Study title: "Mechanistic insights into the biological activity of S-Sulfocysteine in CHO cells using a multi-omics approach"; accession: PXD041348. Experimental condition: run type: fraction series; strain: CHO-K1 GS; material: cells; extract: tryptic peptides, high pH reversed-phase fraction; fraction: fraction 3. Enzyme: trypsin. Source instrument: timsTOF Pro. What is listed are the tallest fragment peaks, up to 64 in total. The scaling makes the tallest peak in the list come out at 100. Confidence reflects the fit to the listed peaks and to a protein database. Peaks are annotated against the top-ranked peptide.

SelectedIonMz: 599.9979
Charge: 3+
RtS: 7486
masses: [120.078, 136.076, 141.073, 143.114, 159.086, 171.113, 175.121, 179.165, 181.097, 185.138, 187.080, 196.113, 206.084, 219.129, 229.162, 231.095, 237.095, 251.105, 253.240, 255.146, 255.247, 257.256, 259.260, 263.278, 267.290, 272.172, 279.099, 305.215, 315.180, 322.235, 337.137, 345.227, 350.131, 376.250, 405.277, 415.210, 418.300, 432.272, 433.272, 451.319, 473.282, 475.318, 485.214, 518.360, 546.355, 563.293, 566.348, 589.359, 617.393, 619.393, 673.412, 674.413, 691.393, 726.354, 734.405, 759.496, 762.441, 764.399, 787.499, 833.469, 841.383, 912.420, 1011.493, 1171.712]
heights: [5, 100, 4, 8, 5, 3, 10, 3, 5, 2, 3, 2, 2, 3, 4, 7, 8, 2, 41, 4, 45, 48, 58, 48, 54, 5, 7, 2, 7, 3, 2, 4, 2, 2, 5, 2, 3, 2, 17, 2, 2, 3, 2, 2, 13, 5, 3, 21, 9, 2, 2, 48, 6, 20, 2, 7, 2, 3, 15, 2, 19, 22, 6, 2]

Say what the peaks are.
y1 +R (175.121); y2 +P (272.172); y4 +YQ (563.293); y5 +Y (726.354); y6 +D (841.383); y7 +A (912.420); y8 +V (1011.493); b1 +(+304.21)-Q (433.272); b2 +L (546.355); b3 +A (617.393); b4 +G (674.413); b5 +L (787.499); y2-NH3 (255.146); a1 (405.277); a2 (518.360); imm. Y (136.076); tag ion (305.215)

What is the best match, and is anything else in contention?
(+304.21)-QLAGLVADYYQPR (high, 99%)

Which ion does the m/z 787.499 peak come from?
m/z 787.499 is assigned as b5, that is, the first 5 residues (QLAGL), charge 1+.

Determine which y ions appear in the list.
y1, y2, y4, y5, y6, y7 and y8.

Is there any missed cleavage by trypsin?
Count: 0.